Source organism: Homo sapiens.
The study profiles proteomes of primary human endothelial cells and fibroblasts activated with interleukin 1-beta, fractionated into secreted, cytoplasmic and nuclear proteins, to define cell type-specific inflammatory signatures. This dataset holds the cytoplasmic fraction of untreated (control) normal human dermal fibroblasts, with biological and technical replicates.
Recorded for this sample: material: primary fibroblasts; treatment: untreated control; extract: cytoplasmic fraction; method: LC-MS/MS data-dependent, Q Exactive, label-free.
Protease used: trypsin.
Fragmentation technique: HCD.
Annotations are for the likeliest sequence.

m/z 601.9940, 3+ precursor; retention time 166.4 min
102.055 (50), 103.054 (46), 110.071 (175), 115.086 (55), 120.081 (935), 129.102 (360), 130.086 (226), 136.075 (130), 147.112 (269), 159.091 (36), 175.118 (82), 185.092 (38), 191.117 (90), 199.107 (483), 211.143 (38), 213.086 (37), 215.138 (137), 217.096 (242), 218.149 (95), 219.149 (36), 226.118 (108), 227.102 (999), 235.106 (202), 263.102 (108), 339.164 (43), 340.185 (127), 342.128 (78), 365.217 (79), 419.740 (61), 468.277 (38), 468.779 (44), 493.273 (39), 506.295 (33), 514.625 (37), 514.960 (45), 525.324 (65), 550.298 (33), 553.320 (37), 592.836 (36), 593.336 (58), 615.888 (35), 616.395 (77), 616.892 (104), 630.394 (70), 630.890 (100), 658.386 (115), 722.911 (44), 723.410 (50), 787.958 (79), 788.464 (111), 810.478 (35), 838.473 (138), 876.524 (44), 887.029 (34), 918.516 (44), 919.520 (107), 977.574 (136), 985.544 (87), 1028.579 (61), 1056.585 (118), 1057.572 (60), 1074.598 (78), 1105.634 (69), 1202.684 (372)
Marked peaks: 147.11 [y1], 218.15 [y2], 365.22 [y3], 876.52 [y7], 977.57 [y8], 1105.63 [y9], 553.32 [y9^2], 1202.68 [y10], 658.39 [y11^2], 722.91 [y12^2], 514.63 [y13^3], 263.10 [b2], 129.10 [y1-H2O], 130.09 [y1-NH3], 592.84 [y10-H2O^2], 593.34 [y10-NH3^2], 235.11 [a2], 340.19 [internal-PEI], 342.13 [internal-DPE], 102.06 [Imm-E], 120.08 [Imm-F], 514.96 [y13^3 iso1], 723.41 [y12^2 iso1]
Best candidate: FDPEIPQTLRLEFAK (secure, 99%)
PTMs: none; Precursor mass error: +1.9 ppm; Observed mass: 1802.960 Da